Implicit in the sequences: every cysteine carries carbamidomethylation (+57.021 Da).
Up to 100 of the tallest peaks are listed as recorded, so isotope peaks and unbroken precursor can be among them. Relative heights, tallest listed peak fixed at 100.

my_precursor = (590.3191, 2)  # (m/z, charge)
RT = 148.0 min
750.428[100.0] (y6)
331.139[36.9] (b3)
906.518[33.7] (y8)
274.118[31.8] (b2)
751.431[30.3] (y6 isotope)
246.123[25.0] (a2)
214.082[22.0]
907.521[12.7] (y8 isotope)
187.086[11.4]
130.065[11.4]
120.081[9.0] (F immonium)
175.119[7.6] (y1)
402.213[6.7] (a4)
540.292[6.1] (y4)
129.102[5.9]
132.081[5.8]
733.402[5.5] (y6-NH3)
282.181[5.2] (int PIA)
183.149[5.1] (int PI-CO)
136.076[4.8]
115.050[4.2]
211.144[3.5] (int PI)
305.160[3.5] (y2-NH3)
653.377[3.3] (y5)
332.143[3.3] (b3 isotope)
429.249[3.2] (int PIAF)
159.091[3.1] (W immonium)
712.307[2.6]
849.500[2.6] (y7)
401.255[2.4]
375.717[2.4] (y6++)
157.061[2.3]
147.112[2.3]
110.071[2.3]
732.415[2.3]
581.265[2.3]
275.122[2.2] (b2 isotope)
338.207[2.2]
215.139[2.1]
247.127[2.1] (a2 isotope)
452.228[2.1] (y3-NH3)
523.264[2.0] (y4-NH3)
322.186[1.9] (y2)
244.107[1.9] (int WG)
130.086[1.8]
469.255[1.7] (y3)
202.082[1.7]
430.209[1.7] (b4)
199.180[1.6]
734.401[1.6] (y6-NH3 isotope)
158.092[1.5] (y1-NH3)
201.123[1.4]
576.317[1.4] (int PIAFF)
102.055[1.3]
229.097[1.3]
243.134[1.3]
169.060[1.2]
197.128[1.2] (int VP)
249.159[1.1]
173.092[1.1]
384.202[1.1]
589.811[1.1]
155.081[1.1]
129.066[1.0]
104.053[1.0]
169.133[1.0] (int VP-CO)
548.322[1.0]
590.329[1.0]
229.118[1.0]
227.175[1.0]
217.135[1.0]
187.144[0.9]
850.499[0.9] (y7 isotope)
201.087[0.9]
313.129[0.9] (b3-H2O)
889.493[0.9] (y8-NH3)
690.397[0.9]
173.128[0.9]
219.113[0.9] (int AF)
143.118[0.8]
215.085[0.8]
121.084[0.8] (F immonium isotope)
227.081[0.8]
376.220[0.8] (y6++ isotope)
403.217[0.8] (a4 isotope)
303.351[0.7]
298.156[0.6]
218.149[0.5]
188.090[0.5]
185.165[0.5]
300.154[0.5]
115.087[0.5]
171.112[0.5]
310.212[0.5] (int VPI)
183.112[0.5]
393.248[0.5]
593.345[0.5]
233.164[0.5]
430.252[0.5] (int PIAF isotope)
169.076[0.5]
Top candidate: SWGVPIAFFR (0.99)
Mods: none
Formula: C59H82N14O12
Explained intensity: 75%
Observed mass: 1178.624 Da

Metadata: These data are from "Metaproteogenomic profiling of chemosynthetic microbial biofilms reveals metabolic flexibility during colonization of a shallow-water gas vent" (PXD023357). Protein digestion was performed with trypsin.